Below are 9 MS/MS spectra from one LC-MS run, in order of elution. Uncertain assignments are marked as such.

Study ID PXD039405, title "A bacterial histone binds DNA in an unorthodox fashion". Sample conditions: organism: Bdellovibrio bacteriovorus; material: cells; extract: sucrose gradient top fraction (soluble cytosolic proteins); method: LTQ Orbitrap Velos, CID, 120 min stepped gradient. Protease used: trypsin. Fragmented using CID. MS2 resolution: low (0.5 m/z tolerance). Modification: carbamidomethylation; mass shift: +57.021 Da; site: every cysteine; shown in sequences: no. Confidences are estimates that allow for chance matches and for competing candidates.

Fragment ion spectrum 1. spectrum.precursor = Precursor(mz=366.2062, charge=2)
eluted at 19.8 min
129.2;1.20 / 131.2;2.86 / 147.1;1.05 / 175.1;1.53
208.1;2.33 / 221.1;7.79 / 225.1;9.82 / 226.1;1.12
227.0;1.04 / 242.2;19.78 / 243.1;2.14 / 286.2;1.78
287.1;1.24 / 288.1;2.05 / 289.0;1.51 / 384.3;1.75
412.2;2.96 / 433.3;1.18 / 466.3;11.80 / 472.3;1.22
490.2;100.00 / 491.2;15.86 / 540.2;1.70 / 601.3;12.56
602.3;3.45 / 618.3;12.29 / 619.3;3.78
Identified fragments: y1 (147.1), y6 (490.2), y7 (618.3), b2 (242.2), y5-H2O 2+ (208.1), y7-NH3 (601.3), b2-NH3 (225.1), y6 isotope (491.2), y7-NH3 isotope (602.3), y7 isotope (619.3)
Leading candidate: IQGSGAAK - near certain, 99%
Calculated mass: 730.3974 Da
Precursor mass error: +0.7 ppm
Share of listed intensity explained: 80%
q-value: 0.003
Measured neutral mass: 730.398 Da

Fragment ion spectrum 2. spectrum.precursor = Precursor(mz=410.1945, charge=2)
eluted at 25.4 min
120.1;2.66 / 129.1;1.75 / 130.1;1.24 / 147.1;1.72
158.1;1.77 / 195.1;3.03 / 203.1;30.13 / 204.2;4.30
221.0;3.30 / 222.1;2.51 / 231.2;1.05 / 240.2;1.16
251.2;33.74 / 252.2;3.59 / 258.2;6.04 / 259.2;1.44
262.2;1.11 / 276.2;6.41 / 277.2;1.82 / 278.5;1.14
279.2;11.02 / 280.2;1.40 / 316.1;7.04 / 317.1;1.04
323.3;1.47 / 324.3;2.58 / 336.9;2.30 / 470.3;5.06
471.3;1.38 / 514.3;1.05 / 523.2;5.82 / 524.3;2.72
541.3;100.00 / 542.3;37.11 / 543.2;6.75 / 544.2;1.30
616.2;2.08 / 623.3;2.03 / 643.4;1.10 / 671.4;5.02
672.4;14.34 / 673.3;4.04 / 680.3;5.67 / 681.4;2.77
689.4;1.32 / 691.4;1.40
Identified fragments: y2 (204.2), y4 (470.3), y5 (541.3), y6 (672.4), y6 2+ (336.9), b2 (279.2), b5 (616.2), b6 (673.3), y3-NH3 (324.3), y5-H2O (523.2), a2 (251.2), y4 isotope (471.3), y5 isotope (542.3)
Leading candidate: FMAEHGK - near certain, 99%
Calculated mass: 818.3745 Da
Precursor mass error: -0.1 ppm
Share of listed intensity explained: 66%
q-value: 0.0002
Measured neutral mass: 818.374 Da

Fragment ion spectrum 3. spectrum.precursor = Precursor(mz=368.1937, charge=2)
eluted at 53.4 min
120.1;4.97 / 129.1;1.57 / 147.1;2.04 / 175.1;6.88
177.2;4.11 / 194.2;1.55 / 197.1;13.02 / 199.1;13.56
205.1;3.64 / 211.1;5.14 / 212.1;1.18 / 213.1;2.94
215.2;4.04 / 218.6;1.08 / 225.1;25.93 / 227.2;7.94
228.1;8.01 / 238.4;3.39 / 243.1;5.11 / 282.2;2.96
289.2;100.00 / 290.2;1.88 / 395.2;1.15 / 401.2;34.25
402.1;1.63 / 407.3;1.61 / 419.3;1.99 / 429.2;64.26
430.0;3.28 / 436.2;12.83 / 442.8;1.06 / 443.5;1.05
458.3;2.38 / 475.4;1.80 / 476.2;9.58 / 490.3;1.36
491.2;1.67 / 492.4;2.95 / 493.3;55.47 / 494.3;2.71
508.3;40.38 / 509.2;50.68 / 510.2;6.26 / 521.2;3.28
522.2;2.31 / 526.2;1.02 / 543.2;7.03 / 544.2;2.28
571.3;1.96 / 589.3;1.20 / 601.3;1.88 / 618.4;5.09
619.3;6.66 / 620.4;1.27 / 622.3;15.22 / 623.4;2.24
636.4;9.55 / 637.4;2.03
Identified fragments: nothing assigned
Leading candidate: no peptide assigned
Measured neutral mass: 734.373 Da

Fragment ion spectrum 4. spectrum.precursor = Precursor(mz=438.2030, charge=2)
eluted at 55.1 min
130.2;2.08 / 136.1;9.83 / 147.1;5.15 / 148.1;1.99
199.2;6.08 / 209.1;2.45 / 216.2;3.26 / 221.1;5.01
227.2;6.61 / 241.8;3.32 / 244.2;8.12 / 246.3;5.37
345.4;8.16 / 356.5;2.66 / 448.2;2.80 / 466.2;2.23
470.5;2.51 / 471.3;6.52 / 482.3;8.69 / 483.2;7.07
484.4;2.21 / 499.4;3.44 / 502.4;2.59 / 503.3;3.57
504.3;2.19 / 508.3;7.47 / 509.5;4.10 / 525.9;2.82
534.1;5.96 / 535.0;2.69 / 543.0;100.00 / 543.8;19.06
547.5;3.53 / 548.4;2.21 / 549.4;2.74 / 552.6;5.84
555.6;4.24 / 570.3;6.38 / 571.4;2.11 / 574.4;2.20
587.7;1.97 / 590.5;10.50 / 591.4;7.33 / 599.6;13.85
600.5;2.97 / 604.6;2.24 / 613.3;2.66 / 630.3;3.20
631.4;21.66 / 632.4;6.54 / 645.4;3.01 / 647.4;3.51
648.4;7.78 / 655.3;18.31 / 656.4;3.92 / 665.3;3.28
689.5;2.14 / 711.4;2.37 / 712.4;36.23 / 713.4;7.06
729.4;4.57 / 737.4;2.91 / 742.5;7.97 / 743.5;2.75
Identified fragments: y1 (147.1), y2 (246.3), y4 (508.3), y5 (655.3), y6 (712.4), b2 (221.1), b4 (483.2), b5 (630.3), b6 (729.4), y1-NH3 (130.2), b6-H2O (711.4), b4 isotope (484.4), y5 isotope (656.4), y6 isotope (713.4)
Leading candidate: YGM[Oxidation]DFVK - near certain, 99%
Calculated mass: 874.3895 Da
Precursor mass error: +2.2 ppm
Share of listed intensity explained: 24%
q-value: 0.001
Measured neutral mass: 874.391 Da

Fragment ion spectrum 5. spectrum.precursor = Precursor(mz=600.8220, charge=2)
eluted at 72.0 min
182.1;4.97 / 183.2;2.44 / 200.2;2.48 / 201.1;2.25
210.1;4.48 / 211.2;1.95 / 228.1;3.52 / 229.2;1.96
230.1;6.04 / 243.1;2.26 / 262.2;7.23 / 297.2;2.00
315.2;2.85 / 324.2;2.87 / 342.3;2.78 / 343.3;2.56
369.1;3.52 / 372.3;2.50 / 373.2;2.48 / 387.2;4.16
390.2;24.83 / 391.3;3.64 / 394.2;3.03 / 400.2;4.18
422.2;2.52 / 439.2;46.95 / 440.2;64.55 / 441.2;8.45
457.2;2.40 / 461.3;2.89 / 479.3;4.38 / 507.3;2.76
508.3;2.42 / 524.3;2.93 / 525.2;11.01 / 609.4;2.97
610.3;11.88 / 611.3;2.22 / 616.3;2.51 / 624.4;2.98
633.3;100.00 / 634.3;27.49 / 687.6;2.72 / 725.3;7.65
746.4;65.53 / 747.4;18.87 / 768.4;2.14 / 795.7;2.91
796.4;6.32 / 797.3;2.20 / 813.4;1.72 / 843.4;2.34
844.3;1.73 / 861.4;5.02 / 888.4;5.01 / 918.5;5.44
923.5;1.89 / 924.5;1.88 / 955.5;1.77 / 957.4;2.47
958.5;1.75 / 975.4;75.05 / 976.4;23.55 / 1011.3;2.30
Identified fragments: nothing assigned
Leading candidate: unknown
Measured neutral mass: 1199.629 Da

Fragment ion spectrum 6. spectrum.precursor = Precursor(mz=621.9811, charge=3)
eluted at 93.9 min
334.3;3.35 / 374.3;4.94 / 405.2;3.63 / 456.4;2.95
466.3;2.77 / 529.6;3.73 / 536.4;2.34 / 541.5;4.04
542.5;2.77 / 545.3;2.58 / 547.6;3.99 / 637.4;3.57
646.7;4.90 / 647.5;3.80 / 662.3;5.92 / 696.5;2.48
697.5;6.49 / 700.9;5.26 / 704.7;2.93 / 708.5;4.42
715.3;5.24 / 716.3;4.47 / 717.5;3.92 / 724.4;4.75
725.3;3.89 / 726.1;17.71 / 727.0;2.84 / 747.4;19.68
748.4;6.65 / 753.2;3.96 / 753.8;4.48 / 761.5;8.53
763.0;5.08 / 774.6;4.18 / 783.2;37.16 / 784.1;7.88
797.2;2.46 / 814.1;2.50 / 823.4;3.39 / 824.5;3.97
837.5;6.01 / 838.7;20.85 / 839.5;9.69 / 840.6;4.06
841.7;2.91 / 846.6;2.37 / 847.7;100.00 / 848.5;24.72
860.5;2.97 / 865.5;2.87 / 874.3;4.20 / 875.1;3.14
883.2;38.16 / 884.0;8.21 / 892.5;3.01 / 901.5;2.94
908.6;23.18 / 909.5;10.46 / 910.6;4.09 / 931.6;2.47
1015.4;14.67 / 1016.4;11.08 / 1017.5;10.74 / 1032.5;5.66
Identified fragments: y6 (747.4), y11 2+ (697.5), y12 2+ (726.1), y13 2+ (783.2), y14 2+ (847.7), y15 2+ (883.2), y14-H2O 2+ (838.7), y6 isotope (748.4)
Leading candidate: VAENGTIRFEPESWTK - very likely, 95%
Calculated mass: 1862.9163 Da
Precursor mass error: +2.8 ppm
Share of listed intensity explained: 45%
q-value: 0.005
Measured neutral mass: 1862.921 Da

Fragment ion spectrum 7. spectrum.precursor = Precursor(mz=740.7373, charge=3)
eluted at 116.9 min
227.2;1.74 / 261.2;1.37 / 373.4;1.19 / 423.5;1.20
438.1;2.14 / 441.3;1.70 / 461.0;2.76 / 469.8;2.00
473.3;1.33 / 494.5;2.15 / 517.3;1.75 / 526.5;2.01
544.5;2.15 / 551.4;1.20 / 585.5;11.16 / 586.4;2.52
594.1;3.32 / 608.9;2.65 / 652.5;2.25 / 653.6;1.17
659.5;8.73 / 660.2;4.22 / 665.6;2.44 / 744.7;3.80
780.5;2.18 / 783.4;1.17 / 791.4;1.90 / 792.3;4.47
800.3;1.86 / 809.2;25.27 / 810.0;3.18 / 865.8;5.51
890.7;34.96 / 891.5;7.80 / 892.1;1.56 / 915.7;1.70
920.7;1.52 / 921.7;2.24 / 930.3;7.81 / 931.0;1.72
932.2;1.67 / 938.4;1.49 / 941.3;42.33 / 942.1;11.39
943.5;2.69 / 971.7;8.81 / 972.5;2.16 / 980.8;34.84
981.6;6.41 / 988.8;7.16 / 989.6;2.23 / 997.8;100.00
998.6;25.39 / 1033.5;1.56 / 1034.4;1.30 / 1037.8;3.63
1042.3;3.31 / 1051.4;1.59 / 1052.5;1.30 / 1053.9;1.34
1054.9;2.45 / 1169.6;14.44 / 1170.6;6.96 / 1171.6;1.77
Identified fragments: y9 2+ (544.5), y10 2+ (608.9), y13 2+ (744.7), y14 2+ (809.2), y15 2+ (890.7), y15 3+ (594.1), y16 2+ (941.3), y17 2+ (997.8), y17 3+ (665.6), b17 2+ (980.8), b18 2+ (1037.8), y5-H2O (585.5), y17-H2O 3+ (659.5)
Leading candidate: LILTYEAEAENIRTDDIIK - very likely, 90%
Calculated mass: 2219.1685 Da
Precursor mass error: +9.7 ppm
Share of listed intensity explained: 60%
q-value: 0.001
Measured neutral mass: 2219.190 Da

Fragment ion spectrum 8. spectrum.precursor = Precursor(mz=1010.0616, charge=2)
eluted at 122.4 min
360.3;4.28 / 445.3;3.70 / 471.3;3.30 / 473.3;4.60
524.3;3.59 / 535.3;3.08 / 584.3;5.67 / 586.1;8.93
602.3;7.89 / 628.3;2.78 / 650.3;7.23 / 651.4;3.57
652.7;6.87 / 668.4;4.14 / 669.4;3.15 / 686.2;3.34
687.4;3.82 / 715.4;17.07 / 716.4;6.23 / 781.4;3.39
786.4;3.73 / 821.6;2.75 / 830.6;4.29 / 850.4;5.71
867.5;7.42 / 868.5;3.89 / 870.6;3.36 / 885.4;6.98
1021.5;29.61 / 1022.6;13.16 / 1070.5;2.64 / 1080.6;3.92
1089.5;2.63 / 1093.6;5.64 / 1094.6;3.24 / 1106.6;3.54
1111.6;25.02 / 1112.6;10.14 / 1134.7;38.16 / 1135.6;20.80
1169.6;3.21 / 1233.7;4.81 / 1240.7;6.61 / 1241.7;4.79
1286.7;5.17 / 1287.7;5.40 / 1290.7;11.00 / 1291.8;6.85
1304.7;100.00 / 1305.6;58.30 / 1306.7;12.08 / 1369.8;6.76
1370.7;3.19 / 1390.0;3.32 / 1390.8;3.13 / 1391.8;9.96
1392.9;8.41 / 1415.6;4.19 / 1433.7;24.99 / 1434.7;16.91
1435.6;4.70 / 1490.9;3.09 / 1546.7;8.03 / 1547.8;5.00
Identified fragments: y4 (524.3), y9 (1021.5), y10 (1134.7), y11 (1233.7), y12 (1290.7), y13 (1391.8), y14 (1490.9), b6 (628.3), b8 (786.4), b9 (885.4), b11 (1111.6), b9-H2O (867.5), b11-H2O (1093.6), y9 isotope (1022.6), b11 isotope (1112.6), y10 isotope (1135.6), y13 isotope (1392.9)
Leading candidate: LAQSEVTGVLLPTADLYTK - very likely, 90%
Calculated mass: 2018.0936 Da
Precursor mass error: +7.5 ppm
Share of listed intensity explained: 33%
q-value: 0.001
Measured neutral mass: 2018.109 Da

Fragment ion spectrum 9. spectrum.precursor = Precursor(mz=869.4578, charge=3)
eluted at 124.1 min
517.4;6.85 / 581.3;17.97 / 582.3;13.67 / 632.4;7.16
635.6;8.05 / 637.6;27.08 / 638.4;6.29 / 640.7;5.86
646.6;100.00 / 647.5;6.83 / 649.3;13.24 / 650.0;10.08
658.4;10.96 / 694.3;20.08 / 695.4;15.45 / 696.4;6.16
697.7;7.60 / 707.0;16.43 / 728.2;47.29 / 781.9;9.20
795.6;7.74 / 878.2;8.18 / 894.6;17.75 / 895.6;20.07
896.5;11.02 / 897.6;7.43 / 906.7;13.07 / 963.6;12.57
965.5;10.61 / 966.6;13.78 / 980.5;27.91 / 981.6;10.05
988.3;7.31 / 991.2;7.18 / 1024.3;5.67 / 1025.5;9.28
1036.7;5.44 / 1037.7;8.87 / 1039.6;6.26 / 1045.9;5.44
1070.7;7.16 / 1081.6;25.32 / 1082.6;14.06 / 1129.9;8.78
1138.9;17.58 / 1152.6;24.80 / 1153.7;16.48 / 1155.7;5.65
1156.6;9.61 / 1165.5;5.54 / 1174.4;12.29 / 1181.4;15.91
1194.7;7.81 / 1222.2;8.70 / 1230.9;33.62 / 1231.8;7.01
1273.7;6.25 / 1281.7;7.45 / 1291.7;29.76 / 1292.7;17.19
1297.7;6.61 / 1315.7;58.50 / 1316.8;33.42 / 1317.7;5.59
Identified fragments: y5 (517.4), y6 (632.4), y7 (795.6), y9 (980.5), y10 (1081.6), y11 (1194.7), y12 (1291.7), y12 2+ (646.6), y13 2+ (728.2), y17 2+ (991.2), y21 2+ (1181.4), b10 (1039.6), b11 (1152.6), b12 (1315.7), b12 2+ (658.4), b13 2+ (707.0), b16 2+ (878.2), b17 2+ (906.7), b18 2+ (988.3), b21 2+ (1138.9), b22 2+ (1174.4), b23 2+ (1230.9), b12-H2O (1297.7), b19-H2O 2+ (1036.7), y9 isotope (981.6), y10 isotope (1082.6), b11 isotope (1153.7), y12 isotope (1292.7), b12 isotope (1316.8)
Leading candidate: SGTPIGIHEFIYPLTQGYDSVALK - very likely, 95%
Calculated mass: 2605.3428 Da
Precursor mass error: +3.4 ppm
Share of listed intensity explained: 62%
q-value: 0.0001
Measured neutral mass: 2605.352 Da